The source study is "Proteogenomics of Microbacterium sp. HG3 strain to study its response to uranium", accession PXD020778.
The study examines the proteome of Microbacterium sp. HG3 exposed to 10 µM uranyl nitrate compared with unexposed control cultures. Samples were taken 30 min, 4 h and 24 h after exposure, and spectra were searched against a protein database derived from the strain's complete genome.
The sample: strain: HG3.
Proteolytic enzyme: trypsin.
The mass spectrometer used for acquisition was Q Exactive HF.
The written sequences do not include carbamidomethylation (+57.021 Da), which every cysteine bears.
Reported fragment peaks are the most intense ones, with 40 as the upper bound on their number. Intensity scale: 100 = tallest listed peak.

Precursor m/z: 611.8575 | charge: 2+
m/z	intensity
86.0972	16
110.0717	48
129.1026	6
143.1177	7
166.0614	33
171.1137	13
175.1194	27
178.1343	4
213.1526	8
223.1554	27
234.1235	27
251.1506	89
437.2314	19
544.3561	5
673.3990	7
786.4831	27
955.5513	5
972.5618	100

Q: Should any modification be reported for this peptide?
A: No, none.

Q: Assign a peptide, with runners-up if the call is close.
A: LHWLEQLKR, confident, 99%

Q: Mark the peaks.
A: 175.1194 = y1+; 544.3561 = y4+; 673.3990 = y5+; 786.4831 = y6+; 972.5618 = y7+; 251.1506 = b2+; 437.2314 = b3+; 223.1554 = a2+; 86.0972 = imm L/I; 110.0717 = imm H